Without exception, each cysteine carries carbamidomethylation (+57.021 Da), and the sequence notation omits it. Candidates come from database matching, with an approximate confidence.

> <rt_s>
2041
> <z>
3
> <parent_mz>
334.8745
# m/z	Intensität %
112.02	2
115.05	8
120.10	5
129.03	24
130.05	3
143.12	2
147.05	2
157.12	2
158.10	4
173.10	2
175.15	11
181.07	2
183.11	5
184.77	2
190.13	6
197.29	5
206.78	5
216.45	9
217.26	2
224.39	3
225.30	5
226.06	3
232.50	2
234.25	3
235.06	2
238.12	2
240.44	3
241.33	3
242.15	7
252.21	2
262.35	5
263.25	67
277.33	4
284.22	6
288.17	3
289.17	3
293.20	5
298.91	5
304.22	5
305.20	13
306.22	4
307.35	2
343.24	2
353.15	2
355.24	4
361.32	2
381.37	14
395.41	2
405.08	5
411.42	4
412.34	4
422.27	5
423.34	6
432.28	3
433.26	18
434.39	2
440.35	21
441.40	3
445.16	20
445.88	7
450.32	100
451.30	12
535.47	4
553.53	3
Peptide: LKTPIQFR (confident, 99%)
Modified residues: none
Formula: C47H79N13O11
Theoretical neutral mass: 1001.6022 Da
Error: -0.5 ppm
Backbone bonds with an ion: 6 of 7
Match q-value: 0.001
Observed mass: 1001.602 Da
Order taken from the database: Q6-F7
Ion assignments:
450.32,y3
440.35,b4
445.16,y7++
433.26,y3-NH3
381.37,y6++
305.20,y2-NH3
451.30,y3 isotope
175.15,y1
242.15,b2
120.10,imm(F)
553.53,b5
441.40,b4 isotope
343.24,b3
434.39,y3-NH3 isotope

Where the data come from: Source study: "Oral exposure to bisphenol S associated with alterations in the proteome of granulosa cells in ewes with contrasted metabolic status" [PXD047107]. The sample was sourced from Ovis aries. The sample: strain: Ile-de-France; material: granulosa cells from preovulatory follicles; fraction: gel band 3. Enzymatic digestion was performed using trypsin. Instrument: LTQ Orbitrap Velos. Fragment m/z values are accurate only to about 0.5.